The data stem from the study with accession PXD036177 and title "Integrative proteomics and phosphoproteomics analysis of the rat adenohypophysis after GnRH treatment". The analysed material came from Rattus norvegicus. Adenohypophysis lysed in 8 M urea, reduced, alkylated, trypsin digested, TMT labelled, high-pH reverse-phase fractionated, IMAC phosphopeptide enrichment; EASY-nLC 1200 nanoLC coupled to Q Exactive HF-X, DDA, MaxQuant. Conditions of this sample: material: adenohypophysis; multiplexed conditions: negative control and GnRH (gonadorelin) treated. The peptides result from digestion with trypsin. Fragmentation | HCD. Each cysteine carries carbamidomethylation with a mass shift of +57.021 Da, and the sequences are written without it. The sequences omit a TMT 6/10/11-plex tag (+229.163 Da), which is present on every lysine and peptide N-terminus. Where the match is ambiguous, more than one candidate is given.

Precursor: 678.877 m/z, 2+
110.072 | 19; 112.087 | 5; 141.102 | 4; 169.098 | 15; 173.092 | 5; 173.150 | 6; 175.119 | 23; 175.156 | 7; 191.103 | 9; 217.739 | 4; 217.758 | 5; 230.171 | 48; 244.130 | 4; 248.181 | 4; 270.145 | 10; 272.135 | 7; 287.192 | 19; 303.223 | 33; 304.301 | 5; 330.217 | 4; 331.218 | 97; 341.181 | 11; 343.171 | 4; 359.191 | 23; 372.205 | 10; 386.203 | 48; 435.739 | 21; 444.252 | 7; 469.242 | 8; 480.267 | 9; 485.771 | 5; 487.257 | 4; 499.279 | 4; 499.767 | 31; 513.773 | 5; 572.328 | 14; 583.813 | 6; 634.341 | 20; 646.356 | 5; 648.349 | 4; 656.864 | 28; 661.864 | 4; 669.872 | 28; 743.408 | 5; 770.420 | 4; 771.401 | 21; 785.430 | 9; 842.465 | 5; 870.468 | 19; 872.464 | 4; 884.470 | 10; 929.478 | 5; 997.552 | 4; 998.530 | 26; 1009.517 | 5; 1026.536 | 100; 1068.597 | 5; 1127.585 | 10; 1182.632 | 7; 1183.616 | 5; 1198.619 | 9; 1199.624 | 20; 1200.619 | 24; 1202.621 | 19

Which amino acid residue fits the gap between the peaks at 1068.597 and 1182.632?
Gap: 114.035 | Match: asparagine (N) | Residue mass: 114.043

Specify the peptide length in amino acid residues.
It contains 11 residues.

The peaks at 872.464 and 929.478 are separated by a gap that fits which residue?
A gap of 57.014 fits glycine (G), residue mass 57.021.

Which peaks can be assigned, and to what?
ion	m/z
y1 +R	175.12
y7	785.43
y8 +S	872.46
y9 +G	929.48
y10 +P	1026.54
y10++	513.77
b1 +T	331.22
b4 +PGS	572.33
b6 +PT	770.42
b7 +N	884.47
b8 +L	997.55
b9 +A	1068.60
b10 +N	1182.63
y2-NH3	272.14
y3-NH3	343.17
y10-NH3	1009.52
a1	303.22
p-H2O++	669.87
imm(R-NH3)	112.09
intact tag	230.17

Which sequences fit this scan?
TPGSPTNLANR (0.99)

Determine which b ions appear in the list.
b1, b4, b6, b7, b8, b9 and b10.

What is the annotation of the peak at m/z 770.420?
m/z 770.420, ion b6, the first 6 residues (TPGSPT), charge 1+.

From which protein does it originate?
Heparan sulfate proteoglycan 2 (Hspg2, F1LTJ5), residues 3727 to 3737.